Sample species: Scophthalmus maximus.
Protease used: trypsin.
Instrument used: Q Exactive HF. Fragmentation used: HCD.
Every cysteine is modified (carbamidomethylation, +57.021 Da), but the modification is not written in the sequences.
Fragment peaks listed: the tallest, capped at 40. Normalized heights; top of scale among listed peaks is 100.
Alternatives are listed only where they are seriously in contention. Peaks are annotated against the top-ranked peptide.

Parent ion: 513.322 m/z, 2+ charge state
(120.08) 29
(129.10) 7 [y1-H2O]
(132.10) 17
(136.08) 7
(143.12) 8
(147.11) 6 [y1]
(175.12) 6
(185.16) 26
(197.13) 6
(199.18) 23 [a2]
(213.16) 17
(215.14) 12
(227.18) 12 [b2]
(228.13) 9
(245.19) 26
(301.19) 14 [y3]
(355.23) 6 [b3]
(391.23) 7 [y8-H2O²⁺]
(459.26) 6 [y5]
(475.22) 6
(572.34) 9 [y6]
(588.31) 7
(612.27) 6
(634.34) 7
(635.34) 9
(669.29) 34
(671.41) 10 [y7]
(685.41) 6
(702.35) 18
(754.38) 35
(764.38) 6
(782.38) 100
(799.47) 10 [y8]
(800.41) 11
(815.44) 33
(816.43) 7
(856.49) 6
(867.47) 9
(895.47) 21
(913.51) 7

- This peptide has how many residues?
  Number of residues: 10.

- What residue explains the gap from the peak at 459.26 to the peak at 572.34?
  The observed gap, 113.08, agrees with the residue mass of leucine or isoleucine (L/I), 113.08.

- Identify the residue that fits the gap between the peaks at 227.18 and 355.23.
  The gap is 128.05, which matches glutamine (Q), residue mass 128.06.

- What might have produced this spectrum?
    LLQVLGTPGK: very strong

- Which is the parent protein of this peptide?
  NHL repeat-containing protein 3 (LOC118288122, A0A8D3CJH2), residues 276 to 285; it is shared, with other genes numbering 2.